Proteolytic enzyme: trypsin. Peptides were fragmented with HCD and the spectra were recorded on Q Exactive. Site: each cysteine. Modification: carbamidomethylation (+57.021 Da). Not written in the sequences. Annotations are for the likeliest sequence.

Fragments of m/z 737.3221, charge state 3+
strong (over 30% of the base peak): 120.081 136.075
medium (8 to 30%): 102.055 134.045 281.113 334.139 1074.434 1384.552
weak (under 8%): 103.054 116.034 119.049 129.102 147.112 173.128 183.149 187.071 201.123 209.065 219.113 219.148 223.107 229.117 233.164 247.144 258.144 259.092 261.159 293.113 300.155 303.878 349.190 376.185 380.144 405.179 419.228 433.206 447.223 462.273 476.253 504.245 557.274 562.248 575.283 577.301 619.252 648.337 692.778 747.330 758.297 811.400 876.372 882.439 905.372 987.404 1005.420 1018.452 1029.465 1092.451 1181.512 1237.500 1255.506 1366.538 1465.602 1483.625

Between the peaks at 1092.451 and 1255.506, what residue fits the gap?
Subtraction gives 163.055, which matches the residue mass of tyrosine (Y) (163.063).

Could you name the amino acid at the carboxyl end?
Residue: aspartate (D).

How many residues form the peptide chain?
It contains 20 residues.

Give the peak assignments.
134.05: y1 +D, 281.11: y2 +F, 201.12: b2 +TV, 258.14: b3 +G, 405.18: b4 +M[Oxidation], 504.25: b5 +V, 575.28: b6 +A, 747.33: b8 +GD, 876.37: b9 +E, 1005.42: b10 +E, 1092.45: b11 +S, 1255.51: b12 +Y, 1384.55: b13 +E, 1483.63: b14 +V, 116.03: y1-H2O, 376.19: y3-H2O, 562.25: y5-H2O, 557.27: b6-H2O, 987.40: b10-H2O, 1074.43: b11-H2O, 1237.50: b12-H2O, 1366.54: b13-H2O, 1465.60: b14-H2O, 173.13: a2, 476.25: a5, 187.07: int. AD, 219.11: int. FA, 219.15: int. VF-CO, 229.12: int. EV, 233.16: int. LF-CO, 247.14: int. VF, 259.09: int. EE, 261.16: int. LF, 293.11: int. YE, 300.16: int. ADL, 334.14: int. FAD, 380.14: int. ESY, 433.21: int. VFAD, 447.22: int. EVFA, 102.06: immonium E, 120.08: immonium F, 136.08: immonium Y

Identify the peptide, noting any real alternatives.
- TVGM[Oxidation]VAGDEESYEVFADLFD (confidence 99%)

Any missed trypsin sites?
None present.

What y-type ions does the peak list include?
y1 and y2.